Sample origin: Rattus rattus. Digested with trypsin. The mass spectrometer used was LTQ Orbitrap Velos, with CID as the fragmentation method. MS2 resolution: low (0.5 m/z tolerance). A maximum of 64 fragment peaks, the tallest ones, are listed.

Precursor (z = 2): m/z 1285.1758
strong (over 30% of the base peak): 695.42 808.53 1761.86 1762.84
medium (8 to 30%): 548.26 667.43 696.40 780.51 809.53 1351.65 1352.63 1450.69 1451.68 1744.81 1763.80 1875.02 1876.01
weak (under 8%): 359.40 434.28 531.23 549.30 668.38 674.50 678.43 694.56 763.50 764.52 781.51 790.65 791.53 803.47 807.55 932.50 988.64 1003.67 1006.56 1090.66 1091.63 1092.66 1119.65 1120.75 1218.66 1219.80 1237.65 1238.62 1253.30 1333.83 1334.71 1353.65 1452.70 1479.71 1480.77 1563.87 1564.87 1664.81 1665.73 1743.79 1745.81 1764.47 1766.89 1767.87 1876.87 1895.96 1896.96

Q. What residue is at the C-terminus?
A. Arginine, i.e. R.

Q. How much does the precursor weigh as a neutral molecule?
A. By the relation M = (m/z − 1.00728) × 2, M is 2568.337 Da.

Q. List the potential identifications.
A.
1. (itraq8)-ENFIPTIVNFSAEEISDAIR (confidence 0.99)

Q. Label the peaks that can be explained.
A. y6 = 674.50, y7 +E = 803.47, y8 +E = 932.50, y9 +A = 1003.67, y10 +S = 1090.66, y11 +F = 1237.65, y12 +N = 1351.65, y13 +V = 1450.69, y14 +I = 1563.87, y15 +T = 1664.81, y16 +P = 1761.86, y17 +I = 1875.02, b1 +(itraq8)-E = 434.28, b2 +N = 548.26, b3 +F = 695.42, b4 +I = 808.53, b6 +PT = 1006.56, b7 +I = 1119.65, b8 +V = 1218.66, b10 +NF = 1479.71, b13 +SAE = 1766.89, b14 +E = 1895.96, y12-NH3 = 1334.71, y16-NH3 = 1744.81, b2-NH3 = 531.23, b3-NH3 = 678.43, b4-NH3 = 791.53, b6-H2O = 988.64, a3 = 667.43, a4 = 780.51, a7 = 1091.63, b2 isotope = 549.30, b3 isotope = 696.40, b4 isotope = 809.53, b7 isotope = 1120.75, b8 isotope = 1219.80, y11 isotope = 1238.62, y12 isotope = 1352.63, y13 isotope = 1451.68, b10 isotope = 1480.77, y14 isotope = 1564.87, y15 isotope = 1665.73, y16-NH3 isotope = 1745.81, y16 isotope = 1762.84, b13 isotope = 1767.87, y17 isotope = 1876.01, b14 isotope = 1896.96